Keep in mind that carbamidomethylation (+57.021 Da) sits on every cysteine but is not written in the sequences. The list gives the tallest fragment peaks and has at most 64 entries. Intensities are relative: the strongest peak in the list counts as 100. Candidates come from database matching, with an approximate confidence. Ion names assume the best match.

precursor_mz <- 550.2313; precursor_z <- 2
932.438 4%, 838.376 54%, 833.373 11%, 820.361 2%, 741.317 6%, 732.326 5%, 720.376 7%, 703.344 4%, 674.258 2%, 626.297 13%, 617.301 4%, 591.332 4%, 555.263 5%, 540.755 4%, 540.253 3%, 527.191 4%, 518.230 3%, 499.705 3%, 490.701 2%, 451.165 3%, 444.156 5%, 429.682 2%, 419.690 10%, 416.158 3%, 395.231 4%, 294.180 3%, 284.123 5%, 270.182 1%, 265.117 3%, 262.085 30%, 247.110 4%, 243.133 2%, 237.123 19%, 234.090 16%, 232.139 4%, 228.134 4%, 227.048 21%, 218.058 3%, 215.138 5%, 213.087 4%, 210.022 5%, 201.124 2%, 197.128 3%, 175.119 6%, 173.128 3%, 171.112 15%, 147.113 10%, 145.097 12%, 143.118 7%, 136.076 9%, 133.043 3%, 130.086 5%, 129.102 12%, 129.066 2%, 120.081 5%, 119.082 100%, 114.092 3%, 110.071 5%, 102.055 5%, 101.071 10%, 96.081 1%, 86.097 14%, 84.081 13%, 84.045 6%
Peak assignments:
84.081 → imm. K-NH3
120.081 → imm. F
129.102 → y1-H2O
130.086 → y1-NH3
133.043 → imm. C(cam)
147.113 → y1
234.090 → a2
262.085 → b2
284.123 → PDA internal
294.180 → y2
395.231 → y3
419.690 → y7²⁺
444.156 → CPDA internal
490.701 → y8-H2O²⁺
499.705 → y8²⁺
527.191 → b5-H2O
555.263 → y4
626.297 → y5
741.317 → y6
820.361 → y7-H2O
838.376 → y7
Possible identities:
#1 TCPDACTFK (confidence 99%)
PTMs: only the fixed ones; Elemental formula: C45H70N12O16S2; Calculated mass: 1098.4474 Da; Mass error: +0.6 ppm; Bonds covered: 8 of 8; Protein: Integrin beta-3 (ITGB3, P05106); Taxon: Homo sapiens; Precursor neutral mass: 1098.448 Da; Order not shown by the fragments: none

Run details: In terms of species, the sample is from Homo sapiens. Sample conditions: material: peripheral blood mononuclear cell nuclear extract; treatment: none (nuclear proteome); extract: nuclear extract, FASP digest; method: label-free, UPS2 spike-in. Fragmentation type: HCD.